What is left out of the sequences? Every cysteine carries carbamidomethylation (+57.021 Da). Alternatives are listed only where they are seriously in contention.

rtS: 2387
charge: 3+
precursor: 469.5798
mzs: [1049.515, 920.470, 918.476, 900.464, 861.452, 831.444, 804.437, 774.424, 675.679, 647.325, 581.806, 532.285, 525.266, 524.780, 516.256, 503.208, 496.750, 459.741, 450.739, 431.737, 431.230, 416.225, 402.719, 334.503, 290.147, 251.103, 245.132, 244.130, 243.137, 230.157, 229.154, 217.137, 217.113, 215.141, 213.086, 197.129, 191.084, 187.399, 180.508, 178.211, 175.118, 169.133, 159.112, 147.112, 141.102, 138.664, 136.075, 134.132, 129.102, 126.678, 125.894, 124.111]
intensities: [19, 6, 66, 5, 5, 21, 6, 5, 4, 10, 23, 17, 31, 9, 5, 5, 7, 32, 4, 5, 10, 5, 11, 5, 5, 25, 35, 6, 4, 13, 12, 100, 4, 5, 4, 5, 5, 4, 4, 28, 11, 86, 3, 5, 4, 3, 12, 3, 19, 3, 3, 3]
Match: LMLMSGK[GG]K[GG]DR
Match confidence: 0.65
Precursor neutral mass: 1405.718 Da
Annotated peaks: 175.118 y1, 290.147 y2, 532.285 y3, 774.424 y4, 831.444 y5, 416.225 y5 2+, 918.476 y6, 459.741 y6 2+, 1049.515 y7, 525.266 y7 2+, 581.806 y8 2+, 647.325 y9 2+, 245.132 b2, 900.464 y6-H2O, 450.739 y6-H2O 2+, 516.256 y7-H2O 2+, 217.137 a2

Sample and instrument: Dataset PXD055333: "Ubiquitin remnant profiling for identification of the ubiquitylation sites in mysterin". Taxonomy: Homo sapiens. Recorded for this sample: strain: HEK293T; material: cells; genotype: mysterin wild type overexpression; extract: K-ε-GG ubiquitin remnant peptide enrichment. Proteins were proteolysed with trypsin. Spectra from Orbitrap Fusion Lumos, fragmentation method HCD.